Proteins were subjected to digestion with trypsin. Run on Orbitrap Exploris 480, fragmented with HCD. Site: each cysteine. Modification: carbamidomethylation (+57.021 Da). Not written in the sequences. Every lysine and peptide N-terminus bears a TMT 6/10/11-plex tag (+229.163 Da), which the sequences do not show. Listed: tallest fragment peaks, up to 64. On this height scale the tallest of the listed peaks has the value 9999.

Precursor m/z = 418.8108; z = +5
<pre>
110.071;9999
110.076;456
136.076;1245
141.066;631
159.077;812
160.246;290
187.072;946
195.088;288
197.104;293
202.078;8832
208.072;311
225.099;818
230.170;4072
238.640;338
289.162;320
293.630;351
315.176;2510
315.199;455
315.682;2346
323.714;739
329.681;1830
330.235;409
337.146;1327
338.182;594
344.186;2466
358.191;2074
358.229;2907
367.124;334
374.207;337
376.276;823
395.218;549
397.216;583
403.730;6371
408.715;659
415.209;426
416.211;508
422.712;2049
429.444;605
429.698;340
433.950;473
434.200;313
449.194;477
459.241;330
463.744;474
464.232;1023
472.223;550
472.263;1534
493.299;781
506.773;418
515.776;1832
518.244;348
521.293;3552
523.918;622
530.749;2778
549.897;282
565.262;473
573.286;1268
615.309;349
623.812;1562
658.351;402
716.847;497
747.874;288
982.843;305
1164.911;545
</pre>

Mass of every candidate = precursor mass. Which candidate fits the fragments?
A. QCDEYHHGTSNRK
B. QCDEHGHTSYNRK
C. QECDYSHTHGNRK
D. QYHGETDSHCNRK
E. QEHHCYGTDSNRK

D

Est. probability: 99%
Interpreted peaks: 110.071 is immonium H, 136.076 is immonium Y, 159.077 is int(GE-CO), 187.072 is int(GE), 195.088 is int(HG), 197.104 is int(SH-CO), 225.099 is int(SH), 230.170 is intact tag, 315.176 is y(5)+++, 315.199 is y(3)-NH3++, 323.714 is y(3)++, 329.681 is b(3)++, 330.235 is a(1), 344.186 is y(6)+++, 358.191 is b(4)++, 358.229 is b(1), 376.276 is y(1), 395.218 is y(4)-NH3++, 403.730 is y(4)++, 415.209 is parent-H2O^5, 416.211 is y(8)+++, 422.712 is b(5)++, 463.744 is y(5)-NH3++, 464.232 is b(6)-H2O++, 472.263 is y(5)++, 493.299 is a(2), 506.773 is y(6)-H2O++, 515.776 is y(6)++, 521.293 is b(2), 523.918 is y(11)+++, 530.749 is b(7)++, 565.262 is b(8)-H2O++, 573.286 is y(7)++, 623.812 is y(8)++, 658.351 is b(3), 716.847 is y(10)++